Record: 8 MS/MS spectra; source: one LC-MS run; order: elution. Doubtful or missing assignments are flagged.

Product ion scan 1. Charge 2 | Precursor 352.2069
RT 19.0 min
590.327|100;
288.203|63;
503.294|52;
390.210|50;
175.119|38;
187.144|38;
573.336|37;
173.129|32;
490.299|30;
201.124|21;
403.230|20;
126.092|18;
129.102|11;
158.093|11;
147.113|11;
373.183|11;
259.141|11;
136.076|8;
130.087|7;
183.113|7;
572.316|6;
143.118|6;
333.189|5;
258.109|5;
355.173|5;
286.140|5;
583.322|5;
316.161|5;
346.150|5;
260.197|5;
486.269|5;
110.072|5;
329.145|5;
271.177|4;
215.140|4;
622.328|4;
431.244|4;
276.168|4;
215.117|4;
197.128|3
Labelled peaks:
y1 +R: 175.12
y2 +T: 276.17
y3 +G: 333.19
y4 +G: 390.21
y5 +L: 503.29
y6 +S: 590.33
b2 +IS: 201.12
y1-NH3: 158.09
y2-NH3: 259.14
y3-NH3: 316.16
y4-NH3: 373.18
y5-NH3: 486.27
y6-H2O: 572.32
b2-H2O: 183.11
a2: 173.13
Candidates, best first:
* ISLGGTR: 90%
Monoisotopic mass: 702.4024 Da | Error: -4.5 ppm | Measured neutral mass: 702.399 Da

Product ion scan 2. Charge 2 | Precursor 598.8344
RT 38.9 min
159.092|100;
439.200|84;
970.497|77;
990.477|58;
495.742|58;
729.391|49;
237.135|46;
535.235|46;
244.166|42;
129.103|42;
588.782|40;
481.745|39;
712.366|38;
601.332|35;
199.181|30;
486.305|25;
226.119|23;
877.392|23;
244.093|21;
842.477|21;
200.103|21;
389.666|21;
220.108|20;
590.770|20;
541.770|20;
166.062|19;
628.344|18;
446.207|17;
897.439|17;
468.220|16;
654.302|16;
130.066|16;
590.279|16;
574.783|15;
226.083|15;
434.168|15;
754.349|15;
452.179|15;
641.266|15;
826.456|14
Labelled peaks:
y5: 628.34
y6 +T: 729.39
y7 +P: 826.46
y9 +SG: 970.50
y6-NH3: 712.37
a2: 199.18
Candidates, best first:
* IISGPTPNLER: 70%
Measured neutral mass: 1195.654 Da
Probably mixed in: VHSTHSNNLWMNELQDNKPK, 4+, precursor 598.79. Ions: b2 237.14, y2 244.17, y4 486.31, y5 601.33, y7 842.48, b8 877.39, b9 990.48

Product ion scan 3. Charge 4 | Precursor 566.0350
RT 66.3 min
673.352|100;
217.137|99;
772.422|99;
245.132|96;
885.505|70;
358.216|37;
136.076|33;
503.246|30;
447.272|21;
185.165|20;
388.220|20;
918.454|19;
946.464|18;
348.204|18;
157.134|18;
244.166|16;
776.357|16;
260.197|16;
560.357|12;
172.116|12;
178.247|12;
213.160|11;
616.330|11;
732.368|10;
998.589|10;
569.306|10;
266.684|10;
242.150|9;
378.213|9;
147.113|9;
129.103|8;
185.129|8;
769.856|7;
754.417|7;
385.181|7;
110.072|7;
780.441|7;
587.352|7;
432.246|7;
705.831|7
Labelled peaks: none made
Candidates, best first: no peptide assigned
Measured neutral mass: 2260.111 Da

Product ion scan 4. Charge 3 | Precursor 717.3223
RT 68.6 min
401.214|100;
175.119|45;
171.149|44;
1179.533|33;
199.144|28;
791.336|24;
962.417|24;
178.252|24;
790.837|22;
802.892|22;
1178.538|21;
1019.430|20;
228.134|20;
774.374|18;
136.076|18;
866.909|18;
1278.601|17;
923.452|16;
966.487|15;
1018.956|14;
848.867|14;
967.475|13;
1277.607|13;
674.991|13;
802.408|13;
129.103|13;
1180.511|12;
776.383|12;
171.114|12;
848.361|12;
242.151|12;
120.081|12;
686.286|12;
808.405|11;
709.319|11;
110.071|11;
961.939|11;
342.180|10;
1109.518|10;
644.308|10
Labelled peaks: none made
Candidates, best first: not identified
Measured neutral mass: 2148.945 Da

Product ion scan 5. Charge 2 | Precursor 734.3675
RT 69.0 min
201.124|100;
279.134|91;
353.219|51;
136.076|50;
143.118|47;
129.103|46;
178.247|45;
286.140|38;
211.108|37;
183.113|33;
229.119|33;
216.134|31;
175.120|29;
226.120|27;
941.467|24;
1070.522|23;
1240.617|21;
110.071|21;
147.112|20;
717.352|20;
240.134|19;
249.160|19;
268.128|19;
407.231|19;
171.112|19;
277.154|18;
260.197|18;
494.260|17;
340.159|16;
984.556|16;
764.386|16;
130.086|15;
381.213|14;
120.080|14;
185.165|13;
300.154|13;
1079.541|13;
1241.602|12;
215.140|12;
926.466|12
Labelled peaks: none made
Candidates, best first: no reliable match
Measured neutral mass: 1466.720 Da

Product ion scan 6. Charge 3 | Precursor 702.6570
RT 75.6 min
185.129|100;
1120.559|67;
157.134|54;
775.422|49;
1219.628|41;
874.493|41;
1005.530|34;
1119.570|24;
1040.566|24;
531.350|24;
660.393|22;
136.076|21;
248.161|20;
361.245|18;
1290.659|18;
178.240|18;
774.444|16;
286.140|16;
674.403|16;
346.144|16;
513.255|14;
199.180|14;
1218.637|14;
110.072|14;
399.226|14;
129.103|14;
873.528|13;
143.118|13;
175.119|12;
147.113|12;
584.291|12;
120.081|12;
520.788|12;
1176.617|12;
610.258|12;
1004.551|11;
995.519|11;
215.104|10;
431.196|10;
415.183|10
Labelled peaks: none made
Candidates, best first: unidentified
Measured neutral mass: 2104.949 Da
A peptide near this m/z would explain some peaks: IAVDMVNEGLITK, 2+, precursor 701.89. Ions: y1 147.11, b2 185.13, y2 248.16, y3 361.25, b4 399.23, y5 531.35, y6 660.39, y9 1004.55, y10 1119.57, y11 1218.64

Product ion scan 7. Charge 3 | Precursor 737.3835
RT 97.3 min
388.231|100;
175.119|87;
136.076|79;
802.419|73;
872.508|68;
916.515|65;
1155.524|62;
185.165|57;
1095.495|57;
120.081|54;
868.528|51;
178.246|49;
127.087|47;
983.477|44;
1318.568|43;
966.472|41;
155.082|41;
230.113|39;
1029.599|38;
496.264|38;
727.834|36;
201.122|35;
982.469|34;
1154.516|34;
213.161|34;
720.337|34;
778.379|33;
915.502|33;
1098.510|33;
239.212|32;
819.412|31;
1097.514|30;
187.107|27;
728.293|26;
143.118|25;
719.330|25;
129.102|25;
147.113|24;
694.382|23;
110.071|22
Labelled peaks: none made
Candidates, best first: unidentified
Measured neutral mass: 2209.129 Da

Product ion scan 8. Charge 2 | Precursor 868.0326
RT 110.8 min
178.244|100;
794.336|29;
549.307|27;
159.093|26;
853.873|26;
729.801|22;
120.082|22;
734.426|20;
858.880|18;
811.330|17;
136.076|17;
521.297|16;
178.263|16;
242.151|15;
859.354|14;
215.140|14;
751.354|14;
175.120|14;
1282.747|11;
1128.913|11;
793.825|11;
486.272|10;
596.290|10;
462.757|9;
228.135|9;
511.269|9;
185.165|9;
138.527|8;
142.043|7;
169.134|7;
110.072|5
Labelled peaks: none made
Candidates, best first: unknown
Measured neutral mass: 1734.051 Da

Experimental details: Sample organism: Moorella thermoacetica ATCC 39073. The proteins underwent trypsin digestion. Fragmentation by HCD; spectra measured on Orbitrap Fusion Lumos.